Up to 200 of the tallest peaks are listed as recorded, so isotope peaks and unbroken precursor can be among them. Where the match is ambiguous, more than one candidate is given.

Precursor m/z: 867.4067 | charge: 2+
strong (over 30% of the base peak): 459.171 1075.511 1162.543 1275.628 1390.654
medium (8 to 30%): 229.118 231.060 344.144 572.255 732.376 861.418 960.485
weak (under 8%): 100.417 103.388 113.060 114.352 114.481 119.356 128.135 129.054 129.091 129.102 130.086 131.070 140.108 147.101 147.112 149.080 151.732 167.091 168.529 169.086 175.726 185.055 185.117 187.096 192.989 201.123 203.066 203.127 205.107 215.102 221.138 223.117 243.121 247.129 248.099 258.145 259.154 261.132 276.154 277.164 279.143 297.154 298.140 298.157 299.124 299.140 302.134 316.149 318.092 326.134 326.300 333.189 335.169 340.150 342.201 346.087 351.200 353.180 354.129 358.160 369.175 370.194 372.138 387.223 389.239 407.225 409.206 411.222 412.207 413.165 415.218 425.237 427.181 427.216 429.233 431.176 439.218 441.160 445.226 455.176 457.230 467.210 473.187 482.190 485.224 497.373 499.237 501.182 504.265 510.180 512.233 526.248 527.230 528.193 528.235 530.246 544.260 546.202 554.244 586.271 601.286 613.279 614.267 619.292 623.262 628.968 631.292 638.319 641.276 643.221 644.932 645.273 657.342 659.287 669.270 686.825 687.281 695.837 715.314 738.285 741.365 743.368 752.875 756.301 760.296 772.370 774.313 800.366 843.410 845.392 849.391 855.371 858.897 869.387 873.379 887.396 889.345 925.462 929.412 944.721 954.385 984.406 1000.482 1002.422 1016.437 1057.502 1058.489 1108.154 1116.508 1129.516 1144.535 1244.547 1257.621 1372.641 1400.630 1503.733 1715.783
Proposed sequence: DDIDLSDVELDDLEK
Probability correct: 0.99
Mods: none
Formula: C72H116N16O33
Theoretical neutral mass: 1732.7891 Da
Intensity explained: 86%
Bonds covered: 13 of 14
Observed mass: 1732.799 Da
Residues the ladder does not order: none
Annotated peaks:
| m/z | ion |
|---|---|
| 1162.543 | y10 |
| 1390.654 | y12 |
| 459.171 | b4 |
| 1075.511 | y9 |
| 1275.628 | y11 |
| 861.418 | y7 |
| 960.485 | y8 |
| 344.144 | b3 |
| 231.060 | b2 |
| 732.376 | y6 |
| 572.255 | b5 |
| 229.118 | int(DI) |
| 619.292 | y5 |
| 544.260 | a5 |
| 504.265 | y4 |
| 659.287 | b6 |
| 1372.641 | y12-H2O |
| 774.313 | b7 |
| 316.149 | a3 |
| 1503.733 | y13 |
| 441.160 | b4-H2O |
| 1144.535 | y10-H2O |
| 201.123 | int(LS) |
| 431.176 | a4 |
| 873.379 | b8 |
| 1002.422 | b9 |
| 203.066 | a2 |
| 389.239 | y3 |
| 843.410 | y7-H2O |
| 276.154 | y2 |
| 641.276 | b6-H2O |
| 1257.621 | y11-H2O |
| 756.301 | b7-H2O |
| 326.134 | b3-H2O |
| 147.112 | y1 |
| 342.201 | int(IDL) |
| 258.145 | y2-H2O |
| 457.230 | int(DIDL) |
| 554.244 | b5-H2O |
| 631.292 | a6 |
| 429.233 | int(IDLS) |
| 473.187 | int(ELDD) |
| 1057.502 | y9-H2O |
| 743.368 | y13-H2O++ |
| 129.102 | y1-H2O |
| 855.371 | b8-H2O |
| 638.319 | y11++ |
| 984.406 | b9-H2O |
| 1058.489 | y9-NH3 |
| 695.837 | y12++ |
| 358.160 | int(ELD) |
| 130.086 | y1-NH3 |
| 686.825 | y12-H2O++ |
| 601.286 | y5-H2O |
| 415.218 | int(LSDV) |
| 340.150 | int(ELD-H2O) |
| 215.102 | int(DV) |
| 302.134 | int(SDV) |

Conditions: Material from Bos taurus was analysed. No enzymatic digestion preceded the measurement of these peptides.